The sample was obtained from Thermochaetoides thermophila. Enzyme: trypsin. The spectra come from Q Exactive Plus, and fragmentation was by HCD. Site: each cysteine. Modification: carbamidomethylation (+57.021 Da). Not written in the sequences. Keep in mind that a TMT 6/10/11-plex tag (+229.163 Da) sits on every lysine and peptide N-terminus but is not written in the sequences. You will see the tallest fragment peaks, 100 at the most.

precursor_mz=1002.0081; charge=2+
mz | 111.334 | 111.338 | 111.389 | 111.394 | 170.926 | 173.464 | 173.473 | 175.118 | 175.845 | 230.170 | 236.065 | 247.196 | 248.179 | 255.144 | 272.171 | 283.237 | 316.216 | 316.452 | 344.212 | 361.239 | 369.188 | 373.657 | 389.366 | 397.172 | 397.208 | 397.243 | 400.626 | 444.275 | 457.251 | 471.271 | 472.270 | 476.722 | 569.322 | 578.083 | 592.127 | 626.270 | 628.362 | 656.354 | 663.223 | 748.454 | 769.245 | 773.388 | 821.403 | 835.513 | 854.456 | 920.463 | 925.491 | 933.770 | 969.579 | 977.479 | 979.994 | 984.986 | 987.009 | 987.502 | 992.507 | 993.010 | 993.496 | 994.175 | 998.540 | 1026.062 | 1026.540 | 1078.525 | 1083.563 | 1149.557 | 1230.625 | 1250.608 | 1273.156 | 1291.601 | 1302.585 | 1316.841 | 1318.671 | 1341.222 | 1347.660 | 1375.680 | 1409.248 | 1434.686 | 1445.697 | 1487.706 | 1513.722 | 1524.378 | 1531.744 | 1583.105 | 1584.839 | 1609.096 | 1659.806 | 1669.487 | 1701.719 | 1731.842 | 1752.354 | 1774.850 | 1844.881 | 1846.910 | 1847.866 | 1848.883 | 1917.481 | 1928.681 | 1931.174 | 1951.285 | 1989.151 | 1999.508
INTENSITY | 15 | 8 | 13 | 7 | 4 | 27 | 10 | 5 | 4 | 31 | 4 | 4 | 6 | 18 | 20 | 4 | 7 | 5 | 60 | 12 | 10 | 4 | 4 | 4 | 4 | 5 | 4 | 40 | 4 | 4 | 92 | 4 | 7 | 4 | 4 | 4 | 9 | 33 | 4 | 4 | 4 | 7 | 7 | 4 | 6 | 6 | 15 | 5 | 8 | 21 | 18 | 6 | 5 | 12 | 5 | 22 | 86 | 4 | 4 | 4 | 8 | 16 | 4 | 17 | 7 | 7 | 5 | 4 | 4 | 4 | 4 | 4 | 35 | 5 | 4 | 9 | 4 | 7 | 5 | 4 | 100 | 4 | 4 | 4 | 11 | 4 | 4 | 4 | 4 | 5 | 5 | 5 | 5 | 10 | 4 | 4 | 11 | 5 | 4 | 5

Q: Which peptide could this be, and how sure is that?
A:
- NQPSPTATGFSGATANPR: 0.99

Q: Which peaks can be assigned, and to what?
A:
175.118 → y_1
230.170 → tag ion
255.144 → y_2-NH3
272.171 → y_2
316.216 → a_1
344.212 → b_1
369.188 → y_3-NH3
444.275 → a_2
457.251 → y_4
472.270 → b_2
569.322 → b_3
628.362 → a_4
656.354 → b_4
773.388 → y_8
821.403 → y_17-H2O^2
854.456 → b_6
920.463 → y_9
925.491 → b_7
977.479 → y_10
993.010 → precursor-H2O^2
993.496 → precursor-NH3^2
998.540 → a_8
1026.540 → b_8
1078.525 → y_11
1083.563 → b_9
1149.557 → y_12
1230.625 → b_10
1250.608 → y_13
1347.660 → y_14
1434.686 → y_15
1513.722 → y_16-H2O
1531.744 → y_16
1659.806 → y_17
1731.842 → b_16

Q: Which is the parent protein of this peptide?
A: FCP1 homology domain-containing protein (CTHT_0056880, G0SCE0, Chaetomium thermophilum), residues 45 to 62.